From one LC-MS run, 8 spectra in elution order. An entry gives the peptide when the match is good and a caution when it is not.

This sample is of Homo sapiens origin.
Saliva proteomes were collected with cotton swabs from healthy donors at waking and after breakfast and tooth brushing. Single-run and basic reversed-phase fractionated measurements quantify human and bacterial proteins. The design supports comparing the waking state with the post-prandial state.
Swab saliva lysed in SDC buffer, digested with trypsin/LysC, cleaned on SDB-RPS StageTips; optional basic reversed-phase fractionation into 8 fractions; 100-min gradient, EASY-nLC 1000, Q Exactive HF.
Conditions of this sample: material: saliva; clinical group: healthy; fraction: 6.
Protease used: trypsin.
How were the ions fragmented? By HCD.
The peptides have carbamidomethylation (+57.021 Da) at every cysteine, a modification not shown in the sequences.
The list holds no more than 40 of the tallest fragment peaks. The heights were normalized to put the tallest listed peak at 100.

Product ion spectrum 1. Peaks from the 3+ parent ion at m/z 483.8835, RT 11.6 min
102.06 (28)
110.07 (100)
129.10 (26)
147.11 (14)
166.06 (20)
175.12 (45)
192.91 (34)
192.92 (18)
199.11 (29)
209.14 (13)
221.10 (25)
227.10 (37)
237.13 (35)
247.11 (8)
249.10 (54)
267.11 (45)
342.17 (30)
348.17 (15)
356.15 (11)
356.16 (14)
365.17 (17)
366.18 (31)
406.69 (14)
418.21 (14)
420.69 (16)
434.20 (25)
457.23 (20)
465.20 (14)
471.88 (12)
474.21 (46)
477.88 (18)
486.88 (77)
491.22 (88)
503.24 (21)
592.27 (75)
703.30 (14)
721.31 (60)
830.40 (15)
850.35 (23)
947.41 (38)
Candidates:
1) Q[Deamidated]HVHPEETGGSDR | 99%
Taxon: Homo sapiens
Matched peaks:
y1 175.12
y4 434.20
y5 491.22
y6 592.27
y7 721.31
y8 850.35
y9 947.41
y9²⁺ 474.21
b2 267.11
b3 366.18
b4 503.24
b6²⁺ 365.17
y7-H2O 703.30
y9-H2O²⁺ 465.20
b2-H2O 249.10
b3-H2O 348.17
b6-H2O²⁺ 356.16
b7-H2O²⁺ 420.69
a1 102.06
parent-H2O³⁺ 477.88
PE-CO internal 199.11
HV-CO internal 209.14
PE internal 227.10
HV internal 237.13
PEE internal 356.15
immonium H 110.07

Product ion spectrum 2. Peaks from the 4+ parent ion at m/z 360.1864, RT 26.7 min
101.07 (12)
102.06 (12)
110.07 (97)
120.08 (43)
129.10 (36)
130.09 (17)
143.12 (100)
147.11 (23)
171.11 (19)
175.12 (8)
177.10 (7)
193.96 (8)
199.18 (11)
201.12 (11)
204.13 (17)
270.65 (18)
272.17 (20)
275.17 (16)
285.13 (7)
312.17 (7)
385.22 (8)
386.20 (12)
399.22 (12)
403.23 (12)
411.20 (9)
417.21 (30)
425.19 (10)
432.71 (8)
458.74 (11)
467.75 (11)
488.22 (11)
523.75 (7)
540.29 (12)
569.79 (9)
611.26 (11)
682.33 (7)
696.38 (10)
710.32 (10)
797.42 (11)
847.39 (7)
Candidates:
1) AVQ[Deamidated]GFHTGVHQAGK | 99%
Taxon: Homo sapiens
Matched peaks:
y1 147.11
y2 204.13
y3 275.17
y4 403.23
y5 540.29
y5²⁺ 270.65
y7 696.38
y8 797.42
y8²⁺ 399.22
y9²⁺ 467.75
y9³⁺ 312.17
y11²⁺ 569.79
b2 171.11
y1-H2O 129.10
y1-NH3 130.09
y4-H2O 385.22
y4-NH3 386.20
y9-H2O²⁺ 458.74
a2 143.12
FH internal 285.13
immonium Q 101.07
immonium H 110.07
immonium F 120.08

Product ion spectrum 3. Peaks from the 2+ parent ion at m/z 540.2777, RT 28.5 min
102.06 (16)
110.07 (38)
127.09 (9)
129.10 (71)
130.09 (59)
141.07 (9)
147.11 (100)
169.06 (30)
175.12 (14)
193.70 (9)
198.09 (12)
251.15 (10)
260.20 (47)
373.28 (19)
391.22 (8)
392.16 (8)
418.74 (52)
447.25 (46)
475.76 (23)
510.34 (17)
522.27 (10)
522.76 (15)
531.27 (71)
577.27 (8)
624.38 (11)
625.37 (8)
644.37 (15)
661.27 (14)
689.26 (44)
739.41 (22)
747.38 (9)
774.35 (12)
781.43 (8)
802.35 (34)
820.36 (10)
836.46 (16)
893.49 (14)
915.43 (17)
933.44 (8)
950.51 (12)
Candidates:
1) EGGPNN[Deamidated]HLLK | 55%
2) EGGPN[Deamidated]NHLLK | 40%
Taxon: Homo sapiens
Matched peaks (first sequence):
y1 147.11
y2 260.20
y3 373.28
y4 510.34
y5 625.37
y6 739.41
y7 836.46
y7²⁺ 418.74
y8 893.49
y8²⁺ 447.25
y9 950.51
y9²⁺ 475.76
b8 820.36
b9 933.44
y1-H2O 129.10
y1-NH3 130.09
b2-H2O 169.06
b7-H2O 689.26
b8-H2O 802.35
b9-H2O 915.43
a1 102.06
parent-H2O²⁺ 531.27
HL internal 251.15
PNN[Deamidated]HL internal 577.27
immonium H 110.07

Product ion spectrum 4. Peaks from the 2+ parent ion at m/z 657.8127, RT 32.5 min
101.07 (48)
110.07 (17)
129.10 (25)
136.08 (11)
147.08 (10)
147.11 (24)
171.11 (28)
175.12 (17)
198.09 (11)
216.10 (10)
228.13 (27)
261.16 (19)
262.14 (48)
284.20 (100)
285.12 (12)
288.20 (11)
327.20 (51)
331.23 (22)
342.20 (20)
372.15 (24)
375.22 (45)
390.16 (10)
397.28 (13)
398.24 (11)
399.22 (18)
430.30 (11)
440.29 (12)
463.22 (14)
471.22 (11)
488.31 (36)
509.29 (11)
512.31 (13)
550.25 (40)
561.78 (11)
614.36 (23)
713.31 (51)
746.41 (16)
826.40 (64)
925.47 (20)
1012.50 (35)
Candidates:
1) SSQSVLYSSN[Deamidated]NK | 75%
2) SSQSVLYSSNN[Deamidated]K | 25%
Taxon: Homo sapiens
Matched peaks (first sequence):
y1 147.11
y2 261.16
y4 463.22
y5 550.25
y6 713.31
y7 826.40
y8 925.47
y9 1012.50
b4 390.16
y1-H2O 129.10
y10-H2O²⁺ 561.78
b3-H2O 285.12
b4-H2O 372.15
b5-H2O 471.22
a2 147.08
immonium Q 101.07
immonium Y 136.08

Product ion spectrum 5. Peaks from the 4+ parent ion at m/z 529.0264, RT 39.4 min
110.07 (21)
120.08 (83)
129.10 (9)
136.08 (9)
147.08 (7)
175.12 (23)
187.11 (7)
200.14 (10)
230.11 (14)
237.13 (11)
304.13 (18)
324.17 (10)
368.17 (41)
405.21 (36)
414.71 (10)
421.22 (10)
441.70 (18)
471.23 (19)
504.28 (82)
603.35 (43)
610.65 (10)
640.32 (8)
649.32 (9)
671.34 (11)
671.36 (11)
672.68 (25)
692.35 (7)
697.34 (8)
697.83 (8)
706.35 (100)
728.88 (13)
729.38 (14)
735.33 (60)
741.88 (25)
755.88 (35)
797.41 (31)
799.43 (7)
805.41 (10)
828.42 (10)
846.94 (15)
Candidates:
1) PSVHVHDNRPASNVVVTER | 99%
Taxon: Homo sapiens
Matched peaks:
y1 175.12
y3 405.21
y4 504.28
y5 603.35
y12²⁺ 671.36
y13²⁺ 728.88
y14²⁺ 797.41
y15²⁺ 846.94
y16³⁺ 610.65
y18³⁺ 672.68
b4 421.22
b12²⁺ 649.32
b13²⁺ 706.35
b13³⁺ 471.23
b14²⁺ 755.88
b15²⁺ 805.41
y7-NH3 799.43
b12-H2O²⁺ 640.32
b13-H2O²⁺ 697.34
b13-NH3²⁺ 697.83
SV internal 187.11
VH internal 237.13
SVH internal 324.17
immonium H 110.07
y13²⁺ isotope 729.38

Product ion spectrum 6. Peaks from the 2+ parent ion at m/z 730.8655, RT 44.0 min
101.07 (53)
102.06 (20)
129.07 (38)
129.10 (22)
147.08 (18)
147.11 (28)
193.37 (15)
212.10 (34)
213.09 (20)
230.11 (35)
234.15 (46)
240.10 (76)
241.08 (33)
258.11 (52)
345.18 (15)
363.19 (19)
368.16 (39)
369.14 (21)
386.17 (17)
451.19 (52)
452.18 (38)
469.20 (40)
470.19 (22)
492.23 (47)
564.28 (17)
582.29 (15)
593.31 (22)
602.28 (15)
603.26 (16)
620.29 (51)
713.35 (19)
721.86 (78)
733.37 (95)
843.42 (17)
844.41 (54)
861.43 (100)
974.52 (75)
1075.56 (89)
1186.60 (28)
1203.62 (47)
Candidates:
1) Q[Deamidated]QQTLQLQEESK | 70%
2) QQ[Deamidated]QTLQLQEESK | 30%
Taxon: Homo sapiens
Matched peaks (first sequence):
y1 147.11
y2 234.15
y3 363.19
y4 492.23
y5 620.29
y6 733.37
y7 861.43
y8 974.52
y9 1075.56
y10 1203.62
b2 258.11
b3 386.17
y1-H2O 129.10
y3-H2O 345.18
y5-H2O 602.28
y5-NH3 603.26
y7-H2O 843.42
y7-NH3 844.41
y10-NH3 1186.60
y10-H2O²⁺ 593.31
b2-H2O 240.10
b2-NH3 241.08
b3-H2O 368.16
b3-NH3 369.14
b4-H2O 469.20
b4-NH3 470.19
b5-H2O 582.29
a1 102.06
a2 230.11
parent-H2O²⁺ 721.86
immonium Q 101.07

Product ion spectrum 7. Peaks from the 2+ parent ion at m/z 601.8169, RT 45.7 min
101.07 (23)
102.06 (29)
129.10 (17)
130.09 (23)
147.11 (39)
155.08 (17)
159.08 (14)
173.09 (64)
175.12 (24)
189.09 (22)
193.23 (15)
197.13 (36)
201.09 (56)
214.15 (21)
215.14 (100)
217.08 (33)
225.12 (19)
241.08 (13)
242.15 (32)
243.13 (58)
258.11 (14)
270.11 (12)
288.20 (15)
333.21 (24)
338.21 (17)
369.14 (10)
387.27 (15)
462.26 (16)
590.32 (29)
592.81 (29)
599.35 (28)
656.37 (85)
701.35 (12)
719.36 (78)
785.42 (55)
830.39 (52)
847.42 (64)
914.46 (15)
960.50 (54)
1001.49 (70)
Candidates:
1) Q[Deamidated]LLQEQESVK | 99%
Taxon: Homo sapiens
Matched peaks:
y1 147.11
y3 333.21
y4 462.26
y5 590.32
y6 719.36
y7 847.42
y8 960.50
b2 243.13
y1-H2O 129.10
y1-NH3 130.09
y6-H2O 701.35
y7-NH3 830.39
b2-H2O 225.12
b3-H2O 338.21
a1 102.06
a2 215.14
parent-H2O²⁺ 592.81
ES-CO internal 189.09
LQ-CO internal 214.15
ES internal 217.08
LQ internal 242.15
QE internal 258.11
immonium Q 101.07

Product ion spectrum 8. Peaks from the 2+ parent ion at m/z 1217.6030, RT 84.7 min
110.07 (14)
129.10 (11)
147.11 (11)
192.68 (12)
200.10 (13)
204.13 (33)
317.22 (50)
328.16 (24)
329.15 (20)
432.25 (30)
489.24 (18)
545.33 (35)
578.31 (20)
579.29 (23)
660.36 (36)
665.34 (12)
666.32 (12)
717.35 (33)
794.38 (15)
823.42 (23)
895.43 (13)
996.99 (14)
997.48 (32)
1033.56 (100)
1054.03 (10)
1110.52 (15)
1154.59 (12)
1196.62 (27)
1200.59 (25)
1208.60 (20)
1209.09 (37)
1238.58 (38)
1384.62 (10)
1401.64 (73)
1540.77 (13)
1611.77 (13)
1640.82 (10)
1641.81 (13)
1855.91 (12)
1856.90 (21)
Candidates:
1) AQQIHSQ[Deamidated]TSQQYPLYDLDLGK | 75%
2) AQQ[Deamidated]IHSQTSQQYPLYDLDLGK | 20%
Taxon: Homo sapiens
Matched peaks (first sequence):
y1 147.11
y2 204.13
y3 317.22
y4 432.25
y5 545.33
y6 660.36
y7 823.42
y9 1033.56
y10 1196.62
y14 1640.82
y16 1856.90
y17²⁺ 997.48
y18²⁺ 1054.03
b2 200.10
b3 328.16
b5 578.31
b6 665.34
b7 794.38
b8 895.43
b10 1110.52
b11 1238.58
b12 1401.64
b14 1611.77
y1-H2O 129.10
b12-NH3 1384.62
parent-H2O²⁺ 1208.60
parent-NH3²⁺ 1209.09
PLYD internal 489.24
PLYDLD internal 717.35
immonium H 110.07
y14 isotope 1641.81